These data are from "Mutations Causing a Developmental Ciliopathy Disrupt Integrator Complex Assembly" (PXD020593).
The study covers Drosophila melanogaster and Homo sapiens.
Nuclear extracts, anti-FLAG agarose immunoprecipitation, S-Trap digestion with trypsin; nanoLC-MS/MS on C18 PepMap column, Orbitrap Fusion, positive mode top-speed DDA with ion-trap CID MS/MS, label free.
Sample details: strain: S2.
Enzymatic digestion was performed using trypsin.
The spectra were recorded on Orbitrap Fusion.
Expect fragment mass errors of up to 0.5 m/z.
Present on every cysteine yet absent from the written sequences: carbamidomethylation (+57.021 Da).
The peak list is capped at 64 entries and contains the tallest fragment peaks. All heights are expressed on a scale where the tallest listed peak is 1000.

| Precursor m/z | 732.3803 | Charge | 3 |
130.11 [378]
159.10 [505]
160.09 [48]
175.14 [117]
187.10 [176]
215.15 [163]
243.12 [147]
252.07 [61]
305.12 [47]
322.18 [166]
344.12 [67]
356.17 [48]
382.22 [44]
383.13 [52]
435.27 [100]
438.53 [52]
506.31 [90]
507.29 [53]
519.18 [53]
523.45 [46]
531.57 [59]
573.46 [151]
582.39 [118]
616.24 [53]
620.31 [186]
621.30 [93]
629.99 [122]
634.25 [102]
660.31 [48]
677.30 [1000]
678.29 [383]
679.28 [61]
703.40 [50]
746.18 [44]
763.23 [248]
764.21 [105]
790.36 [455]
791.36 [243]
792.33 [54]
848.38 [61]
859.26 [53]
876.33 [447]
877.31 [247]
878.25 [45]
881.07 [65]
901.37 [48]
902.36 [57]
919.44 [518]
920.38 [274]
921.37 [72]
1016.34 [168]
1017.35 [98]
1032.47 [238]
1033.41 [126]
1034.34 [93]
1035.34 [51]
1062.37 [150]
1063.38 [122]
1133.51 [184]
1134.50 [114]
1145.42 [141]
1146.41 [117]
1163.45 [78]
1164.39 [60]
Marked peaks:
159.10  immonium W
175.14  y1
252.07  b2
305.12  y2-NH3
322.18  y2
382.22  b7++
435.27  y3
438.53  b8++
506.31  y4
519.18  b5
582.39  b10++
616.24  b6-H2O
620.31  y5
621.30  y5 iso1
634.25  b6
677.30  y6
678.29  y6 iso1
703.40  b12++
746.18  b7-NH3
763.23  b7
764.21  b7 iso1
790.36  y7
791.36  y7 iso1
848.38  a8
859.26  b8-NH3
876.33  b8
877.31  b8 iso1
881.07  b16++
901.37  y8-H2O
902.36  y8-NH3
919.44  y8
920.38  y8 iso1
1032.47  y9
1033.41  y9 iso1
1062.37  b9
1063.38  b9 iso1
1133.51  y10
1134.50  y10 iso1
1145.42  b10-H2O
1146.41  b10-H2O iso1
1163.45  b10
1164.39  b10 iso1
Leading candidate: HNGPLDELWTLELGNAIFR (confidence 99%)
PTMs: none
Monoisotopic mass: 2194.1171 Da
Error: +0.9 ppm
Backbone bonds with an ion: 15 of 18
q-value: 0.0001
Neutral mass: 2194.119 Da